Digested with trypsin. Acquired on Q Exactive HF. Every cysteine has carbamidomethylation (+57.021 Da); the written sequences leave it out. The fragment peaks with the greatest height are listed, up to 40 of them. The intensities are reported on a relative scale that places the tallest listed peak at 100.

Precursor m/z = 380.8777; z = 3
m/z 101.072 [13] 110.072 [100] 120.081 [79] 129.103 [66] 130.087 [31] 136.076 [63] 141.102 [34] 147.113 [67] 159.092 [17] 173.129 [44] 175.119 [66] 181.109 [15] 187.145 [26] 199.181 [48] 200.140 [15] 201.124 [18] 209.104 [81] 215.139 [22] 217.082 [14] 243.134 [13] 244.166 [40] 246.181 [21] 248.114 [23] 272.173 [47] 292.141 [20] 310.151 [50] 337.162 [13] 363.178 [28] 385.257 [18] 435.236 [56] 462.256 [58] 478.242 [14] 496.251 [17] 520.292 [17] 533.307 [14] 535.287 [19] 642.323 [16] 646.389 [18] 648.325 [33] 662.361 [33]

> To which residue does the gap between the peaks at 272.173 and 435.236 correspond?
Between the peaks lies a gap of 163.063, matching tyrosine (Y), for which the residue mass is 163.063.

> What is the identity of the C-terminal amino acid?
R (arginine).

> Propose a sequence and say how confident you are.
TGHISPLYPR
Certainty: 0.99
Alternative assignments: nothing close

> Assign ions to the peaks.
110.072 → imm(H)
136.076 → imm(Y)
175.119 → y1
272.173 → y2
435.236 → y3
478.242 → b5-H2O
496.251 → b5
520.292 → y9^2

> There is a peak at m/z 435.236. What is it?
Identity of m/z 435.236: y3 - the last 3 residues (YPR), charge 1+.

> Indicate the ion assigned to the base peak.
m/z 110.072 = imm(H); the immonium ion of histidine.

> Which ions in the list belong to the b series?
b5.